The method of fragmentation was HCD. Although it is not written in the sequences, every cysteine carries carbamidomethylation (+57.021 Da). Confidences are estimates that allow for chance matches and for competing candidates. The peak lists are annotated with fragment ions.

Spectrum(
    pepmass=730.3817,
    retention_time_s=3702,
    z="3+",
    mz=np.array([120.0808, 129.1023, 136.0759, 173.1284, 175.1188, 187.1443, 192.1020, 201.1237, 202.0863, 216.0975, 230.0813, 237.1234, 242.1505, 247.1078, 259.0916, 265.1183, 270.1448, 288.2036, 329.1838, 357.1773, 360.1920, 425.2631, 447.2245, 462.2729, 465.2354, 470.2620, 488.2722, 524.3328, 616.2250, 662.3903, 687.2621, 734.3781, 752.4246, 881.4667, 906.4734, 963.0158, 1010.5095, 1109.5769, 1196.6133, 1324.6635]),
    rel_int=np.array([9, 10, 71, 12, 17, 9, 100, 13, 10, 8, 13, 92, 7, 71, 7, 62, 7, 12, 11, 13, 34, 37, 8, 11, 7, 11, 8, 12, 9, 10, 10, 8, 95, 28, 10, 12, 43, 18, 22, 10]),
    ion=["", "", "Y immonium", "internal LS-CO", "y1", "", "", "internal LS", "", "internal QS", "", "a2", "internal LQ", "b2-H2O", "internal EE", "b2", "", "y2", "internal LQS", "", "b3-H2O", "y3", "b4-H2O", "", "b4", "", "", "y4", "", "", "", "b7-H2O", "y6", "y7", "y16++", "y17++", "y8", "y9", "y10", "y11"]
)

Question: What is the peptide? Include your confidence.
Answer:
  YTLSSSLLQSVEEPMVHLR 99%

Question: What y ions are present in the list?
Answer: y1, y2, y3, y4, y6, y7, y8, y9, y10, y11, y16 and y17.